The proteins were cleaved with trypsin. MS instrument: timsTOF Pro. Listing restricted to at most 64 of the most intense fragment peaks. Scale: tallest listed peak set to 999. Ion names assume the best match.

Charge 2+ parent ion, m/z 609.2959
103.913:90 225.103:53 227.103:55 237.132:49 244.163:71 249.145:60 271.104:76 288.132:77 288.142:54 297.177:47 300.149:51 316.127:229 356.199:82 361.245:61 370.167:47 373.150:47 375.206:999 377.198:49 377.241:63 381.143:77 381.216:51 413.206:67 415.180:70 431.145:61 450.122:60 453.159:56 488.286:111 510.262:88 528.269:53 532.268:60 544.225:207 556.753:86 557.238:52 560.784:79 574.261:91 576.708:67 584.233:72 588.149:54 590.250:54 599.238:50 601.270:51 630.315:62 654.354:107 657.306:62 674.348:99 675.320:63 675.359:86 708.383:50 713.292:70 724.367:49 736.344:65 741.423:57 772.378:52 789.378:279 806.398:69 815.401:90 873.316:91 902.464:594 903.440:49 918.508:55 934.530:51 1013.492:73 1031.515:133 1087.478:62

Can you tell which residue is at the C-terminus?
Residue: lysine (K).

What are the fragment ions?
375.206 = y3; 488.286 = y4; 674.348 = y6; 789.378 = y7; 902.464 = y8; 1031.515 = y9; 316.127 = b2; 601.270 = b5; 1013.492 = y9-H2O; 288.132 = a2; 415.180 = internal-EIDG

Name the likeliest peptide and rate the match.
WEIDGEIPMK (near certain, 99%)

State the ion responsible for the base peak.
mz=375.206; ion=y3; description=the last 3 residues (PMK), charge 1+

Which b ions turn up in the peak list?
b2 and b5.

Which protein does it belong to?
Selenoprotein Pb (selenop2, A0A9Q9VZW4, Cyprinus carpio), residues 40 to 49.